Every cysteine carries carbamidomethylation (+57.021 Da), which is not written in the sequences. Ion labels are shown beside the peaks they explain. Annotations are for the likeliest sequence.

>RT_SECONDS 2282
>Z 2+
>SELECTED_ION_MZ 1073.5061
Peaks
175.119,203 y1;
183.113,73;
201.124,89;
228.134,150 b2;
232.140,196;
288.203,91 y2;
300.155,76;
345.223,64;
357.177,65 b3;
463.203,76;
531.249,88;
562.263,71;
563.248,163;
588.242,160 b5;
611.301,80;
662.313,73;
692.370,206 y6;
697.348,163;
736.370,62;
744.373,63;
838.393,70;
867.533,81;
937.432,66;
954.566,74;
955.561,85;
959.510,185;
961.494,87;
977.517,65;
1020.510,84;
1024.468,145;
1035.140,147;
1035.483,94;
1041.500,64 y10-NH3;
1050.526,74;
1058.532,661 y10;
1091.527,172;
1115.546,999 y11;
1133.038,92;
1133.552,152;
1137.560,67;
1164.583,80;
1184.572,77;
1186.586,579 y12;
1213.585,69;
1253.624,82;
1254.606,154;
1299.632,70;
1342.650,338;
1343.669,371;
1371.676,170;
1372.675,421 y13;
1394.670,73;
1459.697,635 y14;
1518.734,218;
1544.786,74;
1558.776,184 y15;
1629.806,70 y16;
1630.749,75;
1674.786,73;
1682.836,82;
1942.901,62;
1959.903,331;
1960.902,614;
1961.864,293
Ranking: {"VQECAVSWAGPPGDFGAEIR": "99%"}
Modifications: only the fixed ones | Formula: C94H140N26O30S | Calculated mass: 2144.9949 Da | Precursor error: +1.3 ppm | Explained intensity: 41% | Cleavages seen: 12 of 19 | Organism: Homo sapiens | Observed mass: 2144.998 Da | Order taken from the database: V1-Q2, P11-D14, F15-E18

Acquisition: The sample was sourced from Homo sapiens. Sample details: run type: fraction series; strain: MHCC97H; material: cells; health: hepatocellular carcinoma; method: Q Exactive, data-dependent LC-MS/MS; fraction: fraction 5. These are HCD spectra.